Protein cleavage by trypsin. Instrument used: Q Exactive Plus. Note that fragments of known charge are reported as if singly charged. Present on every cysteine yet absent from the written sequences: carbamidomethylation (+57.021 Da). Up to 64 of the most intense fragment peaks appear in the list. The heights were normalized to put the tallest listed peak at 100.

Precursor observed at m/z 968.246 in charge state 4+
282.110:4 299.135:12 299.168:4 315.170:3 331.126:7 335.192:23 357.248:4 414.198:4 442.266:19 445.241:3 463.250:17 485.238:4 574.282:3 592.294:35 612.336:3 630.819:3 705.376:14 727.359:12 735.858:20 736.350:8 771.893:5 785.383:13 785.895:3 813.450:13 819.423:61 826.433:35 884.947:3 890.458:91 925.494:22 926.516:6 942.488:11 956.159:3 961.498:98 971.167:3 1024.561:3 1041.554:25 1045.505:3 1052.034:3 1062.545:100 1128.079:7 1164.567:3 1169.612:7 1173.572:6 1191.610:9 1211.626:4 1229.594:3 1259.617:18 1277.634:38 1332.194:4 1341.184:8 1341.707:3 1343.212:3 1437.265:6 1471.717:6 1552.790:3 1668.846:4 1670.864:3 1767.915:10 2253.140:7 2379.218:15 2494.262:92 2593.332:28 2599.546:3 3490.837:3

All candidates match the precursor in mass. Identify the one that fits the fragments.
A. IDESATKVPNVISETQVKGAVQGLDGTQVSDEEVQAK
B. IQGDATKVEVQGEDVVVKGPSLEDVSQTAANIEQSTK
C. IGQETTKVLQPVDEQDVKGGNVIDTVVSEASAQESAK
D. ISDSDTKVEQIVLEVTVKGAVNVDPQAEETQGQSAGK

Choose B, IQGDATKVEVQGEDVVVKGPSLEDVSQTAANIEQSTK.

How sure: 99%
Explained peaks: 1062.545: y10; 961.498: y9; 2494.262: b24; 890.458: y8; 819.423: y7; 1277.634: y12; 592.294: y5; 2593.332: b25; 1041.554: b10; 335.192: y3; 735.858: b14++; 1259.617: y12-H2O; 463.250: y4; 2379.218: b23; 705.376: y6; 785.383: b15++; 813.450: b8; 942.488: b9; 1767.915: b17; 1169.612: b11; 1173.572: y11-NH3; 1668.846: b16; 299.168: b3; 485.238: b5; 414.198: b4; 1052.034: y20++; 1045.505: y10-NH3; 445.241: y4-H2O; 574.282: y5-H2O